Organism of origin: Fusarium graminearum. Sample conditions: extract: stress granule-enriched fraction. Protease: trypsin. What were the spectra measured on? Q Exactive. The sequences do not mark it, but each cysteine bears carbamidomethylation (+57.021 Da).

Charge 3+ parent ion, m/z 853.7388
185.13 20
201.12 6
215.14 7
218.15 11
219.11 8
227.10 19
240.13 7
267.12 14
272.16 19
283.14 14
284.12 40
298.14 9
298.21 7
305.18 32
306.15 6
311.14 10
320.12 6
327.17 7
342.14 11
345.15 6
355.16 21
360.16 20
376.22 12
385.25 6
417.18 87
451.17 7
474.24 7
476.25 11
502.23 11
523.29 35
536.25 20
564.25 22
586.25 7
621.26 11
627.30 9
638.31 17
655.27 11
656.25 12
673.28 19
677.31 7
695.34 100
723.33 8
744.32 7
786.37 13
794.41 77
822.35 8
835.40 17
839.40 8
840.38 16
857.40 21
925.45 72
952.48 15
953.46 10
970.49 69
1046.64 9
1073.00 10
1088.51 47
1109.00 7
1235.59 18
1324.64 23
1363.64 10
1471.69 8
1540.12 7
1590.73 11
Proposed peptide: AILSGEGDNLPEGAFYMVGDFASAK (confidence 99%)
PTMs: none; Elemental formula: C114H171N27O38S; Calculated monoisotopic mass: 2558.1999 Da; Bond coverage: 16 of 24; Measured neutral mass: 2558.195 Da; Order taken from the database: A1-I2, G5-N9, P11-E12, G13-A14, A24-K25
Assignments: b2 (185.13), y2-NH3 (201.12), y2 (218.15), int AF (219.11), int PE (227.10), int FY-CO (283.14), int PEG (284.12), b3 (298.21), y3 (305.18), int FAS (306.15), int FY (311.14), int GDF (320.12), int PEGA (355.16), y4 (376.22), b4 (385.25), int PEGAF (502.23), y5 (523.29), y6 (638.31), y7 (695.34), y15-H2O++ (786.37), y8 (794.41), b9-H2O (839.40), b9-NH3 (840.38), b9 (857.40), y9 (925.45), b10-H2O (952.48), b10-NH3 (953.46), b10 (970.49), y10 (1088.51), y11 (1235.59), b14 (1324.64), y13 (1363.64)